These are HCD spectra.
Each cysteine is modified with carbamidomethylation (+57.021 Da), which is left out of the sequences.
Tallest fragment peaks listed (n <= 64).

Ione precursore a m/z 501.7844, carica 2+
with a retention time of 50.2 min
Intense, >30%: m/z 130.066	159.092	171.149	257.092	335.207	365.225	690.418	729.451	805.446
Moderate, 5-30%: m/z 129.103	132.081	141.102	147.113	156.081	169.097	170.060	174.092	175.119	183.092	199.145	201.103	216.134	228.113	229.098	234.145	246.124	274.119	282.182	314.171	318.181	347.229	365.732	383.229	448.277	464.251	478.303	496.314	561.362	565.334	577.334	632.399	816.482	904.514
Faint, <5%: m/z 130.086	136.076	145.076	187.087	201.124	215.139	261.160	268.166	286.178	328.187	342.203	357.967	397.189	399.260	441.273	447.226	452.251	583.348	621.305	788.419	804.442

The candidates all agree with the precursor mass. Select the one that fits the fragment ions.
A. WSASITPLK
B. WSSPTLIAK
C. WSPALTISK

Best fit: C

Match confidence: almost certain, 99%
Peak annotations: 729.451: y7 | 365.225: y7++ | 159.092: Imm-W | 632.399: y6 | 561.362: y5 | 234.145: y2 | 448.277: y4 | 383.229: internal PALT | 274.119: b2 | 246.124: a2 | 282.182: internal PAL | 347.229: y3 | 129.103: y1-H2O | 816.482: y8 | 147.113: y1 | 216.134: y2-H2O | 496.314: internal PALTI | 130.086: y1-NH3 | 268.166: internal ALT-H2O | 583.348: internal PALTIS | 399.260: internal ALTI | 286.178: internal ALT